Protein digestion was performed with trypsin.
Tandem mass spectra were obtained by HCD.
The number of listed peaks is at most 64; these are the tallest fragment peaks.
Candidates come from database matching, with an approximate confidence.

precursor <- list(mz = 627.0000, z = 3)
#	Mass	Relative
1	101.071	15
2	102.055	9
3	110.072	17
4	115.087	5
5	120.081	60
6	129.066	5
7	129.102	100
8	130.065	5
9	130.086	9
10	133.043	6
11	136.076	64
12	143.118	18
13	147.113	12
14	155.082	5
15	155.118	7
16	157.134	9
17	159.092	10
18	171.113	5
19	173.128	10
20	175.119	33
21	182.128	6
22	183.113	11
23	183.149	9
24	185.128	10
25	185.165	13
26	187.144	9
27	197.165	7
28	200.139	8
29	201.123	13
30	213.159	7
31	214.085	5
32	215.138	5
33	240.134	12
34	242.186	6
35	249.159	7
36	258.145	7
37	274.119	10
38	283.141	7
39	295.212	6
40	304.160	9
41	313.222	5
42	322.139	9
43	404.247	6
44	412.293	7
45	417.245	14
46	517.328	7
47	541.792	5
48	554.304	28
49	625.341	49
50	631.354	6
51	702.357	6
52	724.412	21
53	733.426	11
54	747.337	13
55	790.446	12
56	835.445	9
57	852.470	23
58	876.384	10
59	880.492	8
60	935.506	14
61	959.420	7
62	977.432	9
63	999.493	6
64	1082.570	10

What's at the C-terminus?
Arginine (R)

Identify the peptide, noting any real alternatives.
KALVTGYFM[+15.9949]QVAHLER [near certain]

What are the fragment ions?
m/z 175.119: y1
m/z 304.160: y2
m/z 417.245: y3
m/z 554.304: y4
m/z 625.341: y5
m/z 724.412: y6
m/z 852.470: y7
m/z 999.493: y8
m/z 200.139: b2
m/z 313.222: b3
m/z 412.293: b4
m/z 733.426: b7
m/z 880.492: b8
m/z 835.445: y7-NH3
m/z 935.506: y8-CH4SO
m/z 1082.570: y9-CH4SO
m/z 182.128: b2-H2O
m/z 183.113: b2-NH3
m/z 295.212: b3-H2O
m/z 143.118: int VA-CO
m/z 157.134: int AL-CO
m/z 171.113: int VA
m/z 173.128: int VT-CO
m/z 185.128: int AL
m/z 185.165: int LV-CO
m/z 201.123: int VT
m/z 213.159: int LV
m/z 240.134: int VTG-H2O
m/z 258.145: int VTG
m/z 322.139: int TGY
m/z 101.071: Imm-Q
m/z 102.055: Imm-E
m/z 110.072: Imm-H
m/z 120.081: Imm-F
m/z 136.076: Imm-Y

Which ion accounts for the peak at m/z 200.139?
Assignment for m/z 200.139: b2, i.e. the first 2 residues (KA), charge 1+.

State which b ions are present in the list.
b2, b3, b4, b7 and b8.